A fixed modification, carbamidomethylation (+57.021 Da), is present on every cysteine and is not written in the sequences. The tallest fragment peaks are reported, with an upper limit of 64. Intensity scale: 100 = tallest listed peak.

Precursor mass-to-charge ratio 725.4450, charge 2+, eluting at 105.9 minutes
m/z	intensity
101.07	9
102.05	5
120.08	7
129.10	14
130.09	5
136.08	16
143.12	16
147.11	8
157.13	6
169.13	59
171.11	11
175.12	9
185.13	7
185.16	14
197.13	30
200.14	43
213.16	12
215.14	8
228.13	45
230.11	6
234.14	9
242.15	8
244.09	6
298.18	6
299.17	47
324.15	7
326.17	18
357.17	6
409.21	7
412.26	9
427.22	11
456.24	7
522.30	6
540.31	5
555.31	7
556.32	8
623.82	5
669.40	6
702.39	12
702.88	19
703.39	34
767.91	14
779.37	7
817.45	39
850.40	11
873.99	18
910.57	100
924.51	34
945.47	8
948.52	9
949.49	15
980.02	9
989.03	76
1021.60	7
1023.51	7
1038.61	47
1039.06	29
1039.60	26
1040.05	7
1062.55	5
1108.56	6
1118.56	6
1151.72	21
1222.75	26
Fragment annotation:
175.12 → y1
910.57 → y8
1038.61 → y9
1151.72 → y10
1222.75 → y11
228.13 → b2
299.17 → b3
412.26 → b4
540.31 → b5
1021.60 → y9-NH3
522.30 → b5-H2O
200.14 → a2
101.07 → immonium Q
102.05 → immonium E
Putative IDs: {"NIALQPLEVIIAR": "90%"}
Calculated mass: 1448.8715 Da | Matched intensity: 35% | Cleavages seen: 5 of 12 | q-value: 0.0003 | Order taken from the database: N1-I2, P6-A12

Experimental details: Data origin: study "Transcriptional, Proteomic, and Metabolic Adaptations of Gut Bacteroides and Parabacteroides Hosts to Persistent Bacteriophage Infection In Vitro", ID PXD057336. Digestion of the proteins employed trypsin. Mass spectrometer Orbitrap Exploris 480, fragmentation HCD.